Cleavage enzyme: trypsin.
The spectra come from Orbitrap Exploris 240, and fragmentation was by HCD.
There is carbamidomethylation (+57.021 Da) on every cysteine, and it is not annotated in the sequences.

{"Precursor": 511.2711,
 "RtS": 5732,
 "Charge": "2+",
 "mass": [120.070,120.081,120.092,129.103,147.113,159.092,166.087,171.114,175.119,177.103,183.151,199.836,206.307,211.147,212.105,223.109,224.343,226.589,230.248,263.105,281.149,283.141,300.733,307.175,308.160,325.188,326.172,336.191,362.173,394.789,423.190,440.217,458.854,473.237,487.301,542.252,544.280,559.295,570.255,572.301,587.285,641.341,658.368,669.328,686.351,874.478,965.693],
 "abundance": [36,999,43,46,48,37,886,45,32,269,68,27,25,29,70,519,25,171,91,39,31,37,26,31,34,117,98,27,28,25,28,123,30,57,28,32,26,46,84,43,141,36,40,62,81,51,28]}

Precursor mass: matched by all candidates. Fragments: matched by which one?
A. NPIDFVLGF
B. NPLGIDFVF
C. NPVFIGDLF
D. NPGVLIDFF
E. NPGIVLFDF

(A)

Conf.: confident
Fragment ions: {"imm F": 120.081, "y1+": 166.087, "internal LG": 171.114, "internal PI-CO": 183.151, "internal PI": 211.147, "b2+": 212.105, "y2+": 223.109, "internal DF": 263.105, "b3-H2O+": 307.175, "b3-NH3+": 308.160, "b3+": 325.188, "internal PID": 326.172, "y3+": 336.191, "internal DFV": 362.173, "b4-NH3+": 423.190, "b4+": 440.217, "b5-NH3+": 570.255, "b5+": 587.285, "b6-NH3+": 669.328, "b6+": 686.351}